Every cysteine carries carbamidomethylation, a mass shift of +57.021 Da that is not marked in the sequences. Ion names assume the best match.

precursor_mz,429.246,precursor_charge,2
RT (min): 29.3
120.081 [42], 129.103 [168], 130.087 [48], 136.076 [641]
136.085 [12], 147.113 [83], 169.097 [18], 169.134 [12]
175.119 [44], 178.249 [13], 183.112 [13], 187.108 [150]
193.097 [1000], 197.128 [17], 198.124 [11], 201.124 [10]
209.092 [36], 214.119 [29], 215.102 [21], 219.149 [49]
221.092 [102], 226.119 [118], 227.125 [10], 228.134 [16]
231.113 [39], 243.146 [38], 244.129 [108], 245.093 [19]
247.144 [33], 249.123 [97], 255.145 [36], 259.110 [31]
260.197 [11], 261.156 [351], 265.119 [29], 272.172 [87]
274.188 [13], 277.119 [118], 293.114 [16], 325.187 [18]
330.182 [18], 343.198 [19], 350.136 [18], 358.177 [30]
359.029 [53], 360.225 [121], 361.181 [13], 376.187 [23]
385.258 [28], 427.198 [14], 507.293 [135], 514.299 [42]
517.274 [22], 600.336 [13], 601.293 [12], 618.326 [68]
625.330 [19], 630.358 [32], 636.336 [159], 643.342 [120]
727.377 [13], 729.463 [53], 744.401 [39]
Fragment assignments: y1 +R 175.12, y2 +V 274.19, y4 +NE 517.27, y5 +I 630.36, y6 +N 744.40, b2 +IN 228.13, y6-NH3 727.38
Potential peptides:
1. ININEVR (strong, 90%)
Modified residues: none; Intensity explained: 4%; Bonds covered: 5 of 6; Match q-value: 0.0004; Observed mass: 856.477 Da
Looks chimeric with: GYEFVNK, 2+, precursor 428.71. Ions: y1 147.11, b2 221.09, y2 261.16, b3 350.14, y3 360.23, y4 507.29, y5 636.34

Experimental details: Sampled organism(s): Moorella thermoacetica ATCC 39073. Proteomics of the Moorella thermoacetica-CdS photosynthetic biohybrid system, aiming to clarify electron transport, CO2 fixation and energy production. The sample: strain: ATCC 39073. Proteolysis was carried out with trypsin. Instrument and fragmentation method: Orbitrap Fusion Lumos, HCD.